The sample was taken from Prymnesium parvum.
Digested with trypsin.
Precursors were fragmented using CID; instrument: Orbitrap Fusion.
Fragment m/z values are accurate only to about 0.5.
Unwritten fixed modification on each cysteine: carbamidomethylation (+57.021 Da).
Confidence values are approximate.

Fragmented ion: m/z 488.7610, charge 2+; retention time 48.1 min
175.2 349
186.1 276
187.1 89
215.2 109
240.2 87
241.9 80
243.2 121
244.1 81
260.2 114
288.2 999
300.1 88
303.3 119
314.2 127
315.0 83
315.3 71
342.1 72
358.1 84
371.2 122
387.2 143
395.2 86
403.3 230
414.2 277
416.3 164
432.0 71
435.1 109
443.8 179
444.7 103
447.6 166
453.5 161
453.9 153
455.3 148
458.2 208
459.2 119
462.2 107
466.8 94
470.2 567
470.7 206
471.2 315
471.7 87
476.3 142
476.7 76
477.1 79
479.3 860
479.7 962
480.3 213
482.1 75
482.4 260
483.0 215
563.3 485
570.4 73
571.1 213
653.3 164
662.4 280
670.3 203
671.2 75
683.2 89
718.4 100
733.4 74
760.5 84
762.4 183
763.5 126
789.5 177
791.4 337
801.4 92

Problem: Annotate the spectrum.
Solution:
| m/z | ion |
|---|---|
| 175.2 | y1 |
| 303.3 | y2 |
| 416.3 | y3 |
| 563.3 | y4 |
| 662.4 | y5 |
| 791.4 | y6 |
| 432.0 | y7 2+ |
| 186.1 | b2 |
| 414.2 | b4 |
| 479.7 | precursor-H2O 2+ |

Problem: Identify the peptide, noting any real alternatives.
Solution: NAEVFIQR
Assignment confidence: very strong, 99%

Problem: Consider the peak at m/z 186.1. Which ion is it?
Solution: The annotation at m/z 186.1 is b2, which stands for the first 2 residues (NA), charge 1+.

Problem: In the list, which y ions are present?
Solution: y1, y2, y3, y4, y5, y6 and y7.